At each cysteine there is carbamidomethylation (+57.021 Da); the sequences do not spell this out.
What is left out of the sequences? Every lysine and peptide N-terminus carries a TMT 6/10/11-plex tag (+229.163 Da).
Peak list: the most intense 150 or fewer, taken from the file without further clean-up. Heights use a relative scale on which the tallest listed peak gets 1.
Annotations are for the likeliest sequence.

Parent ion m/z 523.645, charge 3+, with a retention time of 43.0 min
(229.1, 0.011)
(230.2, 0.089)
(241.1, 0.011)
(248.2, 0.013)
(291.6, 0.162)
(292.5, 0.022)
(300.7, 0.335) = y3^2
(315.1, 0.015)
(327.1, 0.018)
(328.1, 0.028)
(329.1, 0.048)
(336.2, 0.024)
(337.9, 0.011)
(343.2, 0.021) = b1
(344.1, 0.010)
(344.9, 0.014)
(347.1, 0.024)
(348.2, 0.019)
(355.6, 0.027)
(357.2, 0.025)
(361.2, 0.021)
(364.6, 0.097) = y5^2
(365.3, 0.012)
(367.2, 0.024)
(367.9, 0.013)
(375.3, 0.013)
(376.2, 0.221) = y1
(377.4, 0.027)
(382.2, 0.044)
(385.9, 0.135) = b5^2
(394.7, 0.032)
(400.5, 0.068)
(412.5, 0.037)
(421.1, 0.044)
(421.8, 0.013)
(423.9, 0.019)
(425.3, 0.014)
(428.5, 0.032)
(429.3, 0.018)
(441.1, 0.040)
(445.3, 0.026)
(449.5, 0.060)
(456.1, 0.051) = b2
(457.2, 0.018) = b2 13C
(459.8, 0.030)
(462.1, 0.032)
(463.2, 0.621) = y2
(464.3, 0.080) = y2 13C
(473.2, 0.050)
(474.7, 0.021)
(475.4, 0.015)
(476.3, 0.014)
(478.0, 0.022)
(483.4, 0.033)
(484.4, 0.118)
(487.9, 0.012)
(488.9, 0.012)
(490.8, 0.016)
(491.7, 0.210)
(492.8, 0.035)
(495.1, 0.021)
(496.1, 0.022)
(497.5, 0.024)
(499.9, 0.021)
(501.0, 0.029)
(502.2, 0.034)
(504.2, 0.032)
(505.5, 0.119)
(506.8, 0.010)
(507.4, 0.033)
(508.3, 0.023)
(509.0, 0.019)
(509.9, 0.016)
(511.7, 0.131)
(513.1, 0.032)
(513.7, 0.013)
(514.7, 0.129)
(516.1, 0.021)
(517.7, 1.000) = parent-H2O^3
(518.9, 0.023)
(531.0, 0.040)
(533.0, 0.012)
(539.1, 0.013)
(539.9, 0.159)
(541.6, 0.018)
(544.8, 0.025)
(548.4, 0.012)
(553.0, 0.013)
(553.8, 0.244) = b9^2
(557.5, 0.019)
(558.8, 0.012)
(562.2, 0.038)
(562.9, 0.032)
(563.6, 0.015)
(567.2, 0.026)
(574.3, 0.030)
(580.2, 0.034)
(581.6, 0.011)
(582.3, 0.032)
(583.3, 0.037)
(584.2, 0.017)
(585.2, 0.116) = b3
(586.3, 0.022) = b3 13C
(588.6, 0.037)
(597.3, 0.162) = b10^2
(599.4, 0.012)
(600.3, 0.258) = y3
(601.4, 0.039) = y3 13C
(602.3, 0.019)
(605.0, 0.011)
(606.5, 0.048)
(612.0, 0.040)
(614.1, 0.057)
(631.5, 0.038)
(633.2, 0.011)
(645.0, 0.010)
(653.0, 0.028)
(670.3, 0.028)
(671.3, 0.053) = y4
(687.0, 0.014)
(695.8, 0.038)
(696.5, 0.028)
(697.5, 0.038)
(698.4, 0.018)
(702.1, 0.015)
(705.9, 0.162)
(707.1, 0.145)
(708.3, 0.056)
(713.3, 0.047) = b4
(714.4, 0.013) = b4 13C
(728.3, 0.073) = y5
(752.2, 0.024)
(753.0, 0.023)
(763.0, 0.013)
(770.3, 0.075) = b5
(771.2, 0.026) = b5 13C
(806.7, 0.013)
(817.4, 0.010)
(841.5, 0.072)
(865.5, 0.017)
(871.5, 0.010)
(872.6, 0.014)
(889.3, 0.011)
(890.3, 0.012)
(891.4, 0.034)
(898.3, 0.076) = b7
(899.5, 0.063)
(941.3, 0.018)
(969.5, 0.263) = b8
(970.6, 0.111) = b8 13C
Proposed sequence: LIEQGAGAHSK
Estimated probability: 0.99
Alternatives: none
PTMs: only the fixed ones
Calculated mass: 1567.9088 Da
Intensity explained: 49%
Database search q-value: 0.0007

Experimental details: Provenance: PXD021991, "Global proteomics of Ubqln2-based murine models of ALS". Organisms in this study: Homo sapiens and Mus musculus. Enzyme used for proteolysis: trypsin. Note that fragmentation was by CID. Fragments were measured at unit resolution, so match them within 0.5 m/z.